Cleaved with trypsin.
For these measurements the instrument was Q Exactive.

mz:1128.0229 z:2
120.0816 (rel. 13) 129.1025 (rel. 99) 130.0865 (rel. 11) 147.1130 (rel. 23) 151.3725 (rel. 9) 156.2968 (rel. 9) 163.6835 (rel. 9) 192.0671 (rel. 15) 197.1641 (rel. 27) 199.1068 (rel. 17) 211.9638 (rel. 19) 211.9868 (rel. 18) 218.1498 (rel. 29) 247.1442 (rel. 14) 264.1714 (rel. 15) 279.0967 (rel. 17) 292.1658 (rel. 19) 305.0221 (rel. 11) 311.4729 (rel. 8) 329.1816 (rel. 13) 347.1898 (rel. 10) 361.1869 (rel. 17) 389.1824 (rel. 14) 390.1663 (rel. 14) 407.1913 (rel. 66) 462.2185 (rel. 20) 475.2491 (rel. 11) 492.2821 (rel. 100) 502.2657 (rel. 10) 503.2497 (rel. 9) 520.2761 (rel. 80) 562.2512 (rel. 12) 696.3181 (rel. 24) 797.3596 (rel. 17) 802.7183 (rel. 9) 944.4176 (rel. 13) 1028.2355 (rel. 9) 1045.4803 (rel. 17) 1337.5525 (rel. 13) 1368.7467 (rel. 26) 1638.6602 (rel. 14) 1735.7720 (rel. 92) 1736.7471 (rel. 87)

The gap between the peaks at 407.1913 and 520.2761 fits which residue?
The match is leucine or isoleucine (L/I): gap 113.0848, residue mass 113.0841.

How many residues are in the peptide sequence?
The peptide has 19 residues.

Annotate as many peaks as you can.
147.1130 -> y1 | 218.1498 -> y2 | 347.1898 -> y3 | 462.2185 -> y4 | 696.3181 -> y6 | 797.3596 -> y7 | 1045.4803 -> y9 | 1735.7720 -> y15 | 292.1658 -> b2 | 407.1913 -> b3 | 520.2761 -> b4 | 129.1025 -> y1-H2O | 130.0865 -> y1-NH3 | 329.1816 -> y3-H2O | 389.1824 -> b3-H2O | 390.1663 -> b3-NH3 | 502.2657 -> b4-H2O | 503.2497 -> b4-NH3 | 264.1714 -> a2 | 492.2821 -> a4 | 199.1068 -> int(PT) | 279.0967 -> int(YD) | 562.2512 -> int(PTAEY) | 120.0816 -> imm. F

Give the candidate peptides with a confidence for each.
{"KYDIPTAEYETFTSFDEAK": "near certain"}

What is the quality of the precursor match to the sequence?
m/z calculated: 1128.0232. Resulting error: -0.2 ppm.